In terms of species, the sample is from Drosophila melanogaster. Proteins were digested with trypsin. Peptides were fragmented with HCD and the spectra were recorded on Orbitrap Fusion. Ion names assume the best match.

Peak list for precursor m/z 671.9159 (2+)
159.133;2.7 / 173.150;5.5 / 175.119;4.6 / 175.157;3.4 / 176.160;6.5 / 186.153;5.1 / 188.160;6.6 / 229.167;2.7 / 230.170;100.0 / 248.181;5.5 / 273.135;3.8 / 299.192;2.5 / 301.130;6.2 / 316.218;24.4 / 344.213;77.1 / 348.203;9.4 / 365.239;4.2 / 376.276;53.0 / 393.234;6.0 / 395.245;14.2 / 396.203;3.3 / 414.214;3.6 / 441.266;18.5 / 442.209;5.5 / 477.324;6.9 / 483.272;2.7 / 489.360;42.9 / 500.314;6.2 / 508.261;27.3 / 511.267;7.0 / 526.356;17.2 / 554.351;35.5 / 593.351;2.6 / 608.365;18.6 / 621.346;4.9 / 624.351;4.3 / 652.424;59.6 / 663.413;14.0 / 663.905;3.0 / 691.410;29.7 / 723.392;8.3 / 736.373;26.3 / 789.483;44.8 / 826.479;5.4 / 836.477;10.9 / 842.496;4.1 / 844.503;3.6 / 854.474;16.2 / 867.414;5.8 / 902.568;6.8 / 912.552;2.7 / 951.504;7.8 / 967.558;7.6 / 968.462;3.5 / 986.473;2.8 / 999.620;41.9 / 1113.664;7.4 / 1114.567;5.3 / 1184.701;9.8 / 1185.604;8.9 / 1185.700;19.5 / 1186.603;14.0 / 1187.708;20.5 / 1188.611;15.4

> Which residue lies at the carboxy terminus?
K, that is, lysine.

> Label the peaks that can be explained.
  230.170 cleaved tag
  273.135 internal-HY-CO
  301.130 internal-HY
  316.218 a1+
  344.213 b1+
  348.203 internal-PLH
  376.276 y1+
  395.245 y4++
  414.214 internal-LHY
  441.266 b2+
  489.360 y2+
  500.314 y6++
  511.267 internal-PLHY
  526.356 a3+
  554.351 b3+
  624.351 internal-PLHYL
  652.424 y3+
  663.413 a4+
  691.410 b4+
  789.483 y4+
  826.479 a5+
  854.474 b5+
  902.568 y5+
  967.558 b6+
  999.620 y6+

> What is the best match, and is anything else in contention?
[+229.1629]-NPLHYLK[+229.1629] (confidence 0.99)
Apparently also in the isolation window: [+229.1629]-YDIDMTK[+229.1629], 2+, precursor 672.37. Ions: y2+ 477.324, b2+ 508.261, y3+ 608.365, b3+ 621.346, y4+ 723.392, b4+ 736.373, y5+ 836.477, b5+ 867.414, y6+ 951.504, b6+ 968.462